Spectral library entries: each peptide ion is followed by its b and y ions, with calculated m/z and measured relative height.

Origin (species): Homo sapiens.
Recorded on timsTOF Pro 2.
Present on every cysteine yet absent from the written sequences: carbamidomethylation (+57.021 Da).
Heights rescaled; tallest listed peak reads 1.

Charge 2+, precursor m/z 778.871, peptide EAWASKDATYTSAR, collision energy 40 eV
387.1663(1.00) = b3
434.2358(0.69) = y4
458.2034(0.34) = b4
545.2354(0.48) = b5
597.2991(0.63) = y5
673.3304(0.26) = b6
698.3468(0.44) = y6
769.3839(0.49) = y7
788.3574(0.32) = b7
859.3945(0.26) = b8
884.4108(0.43) = y8
960.4421(0.32) = b9
1012.5058(0.52) = y9
1099.5378(0.29) = y10
1123.5055(0.64) = b10
1170.5750(0.28) = y11
1224.5531(0.24) = b11
1356.6543(0.32) = y12

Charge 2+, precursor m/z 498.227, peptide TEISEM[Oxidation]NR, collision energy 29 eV
231.0975(0.30) = b2
436.1973(0.38) = y3
565.2399(0.30) = y4
652.2719(1.00) = y5
765.3560(0.60) = y6
894.3986(0.16) = y7

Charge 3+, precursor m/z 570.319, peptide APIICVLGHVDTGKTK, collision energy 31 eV
433.2769(0.44) = y4
443.2431(0.40) = y8^2
481.2680(0.73) = b9^2
528.2958(0.83) = y10^2
534.3246(1.00) = y5
577.8300(0.57) = y11^2
649.3516(0.45) = y6
654.3643(0.15) = b6
657.8453(0.58) = y12^2
667.3503(0.86) = b13^2
714.3874(0.89) = y13^2
748.4199(0.25) = y7
770.9294(0.98) = y14^2
819.4558(0.81) = y15^2
824.4698(0.34) = b8
885.4789(0.22) = y8
942.5003(0.90) = y9
1055.5844(0.33) = y10
1154.6528(0.24) = y11
1314.6835(0.05) = y12

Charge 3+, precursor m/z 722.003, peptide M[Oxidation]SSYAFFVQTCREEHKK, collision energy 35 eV
235.0747(0.33) = b2
275.2078(0.31) = y2
322.1067(0.39) = b3
412.2667(0.49) = y3
544.2693(0.64) = y8^2
556.2072(0.35) = b5
657.8328(0.53) = y10^2
703.2756(0.24) = b6
731.3670(1.00) = y11^2
804.9012(0.54) = y12^2
812.3502(0.25) = b13^2
826.4530(0.41) = y6
840.4197(0.46) = y13^2
850.3440(0.12) = b7
921.9514(0.55) = y14^2
965.4674(0.32) = y15^2
986.4836(0.19) = y7
1008.9835(0.25) = y16^2
1009.4484(0.30) = b16^2
1087.5312(0.33) = y8
1314.6583(0.17) = y10